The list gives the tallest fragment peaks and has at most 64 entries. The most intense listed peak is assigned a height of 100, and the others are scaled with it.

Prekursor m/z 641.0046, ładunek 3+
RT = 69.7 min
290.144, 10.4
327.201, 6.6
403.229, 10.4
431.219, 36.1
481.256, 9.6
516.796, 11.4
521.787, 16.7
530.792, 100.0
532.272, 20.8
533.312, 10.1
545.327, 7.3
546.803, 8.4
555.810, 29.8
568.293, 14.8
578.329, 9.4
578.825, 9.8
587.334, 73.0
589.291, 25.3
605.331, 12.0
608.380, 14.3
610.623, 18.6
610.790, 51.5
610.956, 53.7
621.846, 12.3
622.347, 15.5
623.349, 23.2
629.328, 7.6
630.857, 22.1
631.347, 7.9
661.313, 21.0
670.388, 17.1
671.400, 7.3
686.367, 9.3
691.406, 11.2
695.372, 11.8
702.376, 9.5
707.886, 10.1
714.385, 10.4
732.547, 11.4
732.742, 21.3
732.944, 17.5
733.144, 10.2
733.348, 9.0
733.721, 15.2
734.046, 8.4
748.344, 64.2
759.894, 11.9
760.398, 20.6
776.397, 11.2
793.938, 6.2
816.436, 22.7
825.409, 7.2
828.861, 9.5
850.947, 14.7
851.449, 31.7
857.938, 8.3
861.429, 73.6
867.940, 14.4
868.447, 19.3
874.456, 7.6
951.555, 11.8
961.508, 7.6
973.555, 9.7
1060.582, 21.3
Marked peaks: 290.144: y2, 403.229: y3, 431.219: y7^2+, 481.256: b9^2+, 521.787: b10-H2O^2+, 530.792: b10^2+, 532.272: y4, 578.329: b11-H2O^2+, 578.825: b11-NH3^2+, 587.334: b11^2+, 621.846: b12-H2O^2+, 622.347: b12-H2O^2+ iso1, 661.313: y5, 686.367: b13-H2O^2+, 695.372: b13^2+, 748.344: y6, 759.894: b14^2+, 760.398: b14^2+ iso1, 816.436: b15^2+, 861.429: y7, 961.508: b9, 1060.582: b10
What it could be:
  LVHLTPENGVISEELDR (0.90)
Modified residues: none
Precursor error: -1.7 ppm
Share of listed intensity explained: 48%
Bond coverage: 7 of 16
Stretches of unproven order: L1-G9, D16-R17

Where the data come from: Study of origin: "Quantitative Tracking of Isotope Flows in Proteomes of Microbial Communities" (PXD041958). Recorded for this sample: organism: acid mine drainage microbial community; material: biofilm; time: time point 0; setting: laboratory bioreactor, 40 °C, aerobic. The sample was digested using trypsin. The instrument was LTQ Orbitrap Velos, and the fragmentation method was CID.